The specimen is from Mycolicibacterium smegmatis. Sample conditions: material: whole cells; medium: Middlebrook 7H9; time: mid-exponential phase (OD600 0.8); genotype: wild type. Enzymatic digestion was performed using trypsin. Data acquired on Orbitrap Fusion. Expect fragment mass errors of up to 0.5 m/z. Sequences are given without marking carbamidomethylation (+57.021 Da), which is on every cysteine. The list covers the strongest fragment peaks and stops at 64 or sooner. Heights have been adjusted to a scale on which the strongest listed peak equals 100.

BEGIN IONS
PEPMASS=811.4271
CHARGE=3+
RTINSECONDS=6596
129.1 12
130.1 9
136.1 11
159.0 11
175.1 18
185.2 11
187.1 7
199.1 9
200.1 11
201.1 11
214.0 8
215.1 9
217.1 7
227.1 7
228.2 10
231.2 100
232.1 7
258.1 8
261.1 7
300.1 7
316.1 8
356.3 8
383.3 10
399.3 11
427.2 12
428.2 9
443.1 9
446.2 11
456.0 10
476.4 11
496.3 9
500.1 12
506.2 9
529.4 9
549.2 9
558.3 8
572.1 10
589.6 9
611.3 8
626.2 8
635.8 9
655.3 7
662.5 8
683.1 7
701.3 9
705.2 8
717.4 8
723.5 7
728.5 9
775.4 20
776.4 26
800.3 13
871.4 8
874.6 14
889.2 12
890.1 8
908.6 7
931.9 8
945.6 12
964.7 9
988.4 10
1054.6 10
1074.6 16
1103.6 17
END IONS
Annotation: 175.1 is y1 +R; 476.4 is y4 +STL; 775.4 is y7 +GEI; 874.6 is y8 +V; 945.6 is y9 +A; 1074.6 is y10 +E; 611.3 is y11^2+ +F; 228.2 is b2 +LN; 549.2 is b11^2+; 200.1 is a2
Peptide matches:
- LNEALTVVEAGNFEAVGEISTLR: fairly confident
Modifications: none; Elemental formula: C106H174N28O37; Precursor error: +0.0 ppm; Cleavages seen: 9 of 22; From protein: Proteasome-associated ATPase (mpa, A0QZ54); Protein positions: 147-169; Taxon: Mycolicibacterium smegmatis; Order not shown by the fragments: L1-N2, E3-G11, G17-I19, S20-L22